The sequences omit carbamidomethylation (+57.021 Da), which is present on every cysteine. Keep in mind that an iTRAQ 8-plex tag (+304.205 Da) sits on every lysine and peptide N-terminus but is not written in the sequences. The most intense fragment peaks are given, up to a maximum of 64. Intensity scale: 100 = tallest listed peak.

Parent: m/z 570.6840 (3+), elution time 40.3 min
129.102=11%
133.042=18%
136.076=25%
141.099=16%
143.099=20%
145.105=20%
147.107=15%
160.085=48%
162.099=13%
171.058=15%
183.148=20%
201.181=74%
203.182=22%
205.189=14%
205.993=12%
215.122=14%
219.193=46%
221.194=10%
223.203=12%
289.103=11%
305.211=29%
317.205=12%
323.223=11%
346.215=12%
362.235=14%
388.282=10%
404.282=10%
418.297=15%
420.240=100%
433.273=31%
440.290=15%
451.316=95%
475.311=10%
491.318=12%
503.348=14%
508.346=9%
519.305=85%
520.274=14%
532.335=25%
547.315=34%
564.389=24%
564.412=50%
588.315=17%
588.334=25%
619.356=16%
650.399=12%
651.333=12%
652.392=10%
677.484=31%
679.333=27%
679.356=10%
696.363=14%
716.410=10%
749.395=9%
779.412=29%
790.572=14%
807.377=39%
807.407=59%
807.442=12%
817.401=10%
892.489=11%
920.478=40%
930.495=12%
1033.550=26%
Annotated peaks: [(451.316, "y1 +K"), (564.412, "y2 +L"), (677.484, "y3 +I"), (790.572, "y4 +L"), (420.240, "b1 +D"), (519.305, "b2 +V"), (679.333, "b3 +C"), (807.407, "b4 +Q"), (920.478, "b5 +L"), (1033.550, "b6 +L"), (491.318, "a2"), (651.333, "a3"), (892.489, "a5"), (133.042, "imm(C(cam))"), (305.211, "tag ion")]
Peptide call: DVCQLLILK
Est. probability: 99%
Alternatives: n/a
Molecular formula: C63[13C]14H136N18[15N]2O20S; Mass error: -4.0 ppm; Backbone bonds with an ion: 8 of 8; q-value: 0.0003; Taxon: Mus musculus; Neutral mass: 1709.030 Da; Order taken from the database: none

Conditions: This sample is of Mus musculus origin. The sample: material: cultured fibroblast cells; time: 24 h treatment; medium: DMEM with 10% fetal bovine serum; mixed in run: normal NIH-3T3 and Ras-transformed NIH-3T3 cells treated with vehicle (DMSO), geldanamycin, PU-H71 or pochoxime A. Digestion enzyme: trypsin. Which instrument? TripleTOF 5600.